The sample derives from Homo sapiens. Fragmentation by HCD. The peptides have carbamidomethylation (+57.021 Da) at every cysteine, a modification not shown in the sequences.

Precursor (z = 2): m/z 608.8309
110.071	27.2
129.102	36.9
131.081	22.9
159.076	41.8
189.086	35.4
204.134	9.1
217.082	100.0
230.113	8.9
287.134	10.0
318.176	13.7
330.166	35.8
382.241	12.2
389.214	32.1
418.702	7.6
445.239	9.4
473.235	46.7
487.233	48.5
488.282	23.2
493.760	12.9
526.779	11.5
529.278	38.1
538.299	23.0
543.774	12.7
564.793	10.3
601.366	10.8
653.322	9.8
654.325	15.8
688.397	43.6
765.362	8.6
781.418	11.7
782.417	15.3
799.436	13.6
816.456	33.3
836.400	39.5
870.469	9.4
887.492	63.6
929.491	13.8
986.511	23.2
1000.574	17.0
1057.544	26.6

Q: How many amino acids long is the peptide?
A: Residues: 12.

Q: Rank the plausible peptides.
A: SEIAQSIVANGK
ID confidence: firm, 99%

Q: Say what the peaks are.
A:
129.102: y1-H2O
189.086: a2
204.134: y2
217.082: b2
287.134: AQS internal
318.176: y3
330.166: b3
389.214: y4
488.282: y5
601.366: y6
688.397: y7
799.436: y8-NH3
816.456: y8
870.469: y9-NH3
887.492: y9
1000.574: y10

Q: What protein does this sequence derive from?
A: Fructose-bisphosphate aldolase B (ALDOB, P05062), residues 17 to 28.

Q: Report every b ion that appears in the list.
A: b2 and b3.

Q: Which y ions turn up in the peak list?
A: y2, y3, y4, y5, y6, y7, y8, y9 and y10.

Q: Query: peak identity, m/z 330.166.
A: Ion b3 is the peak at m/z 330.166: the first 3 residues (SEI), charge 1+.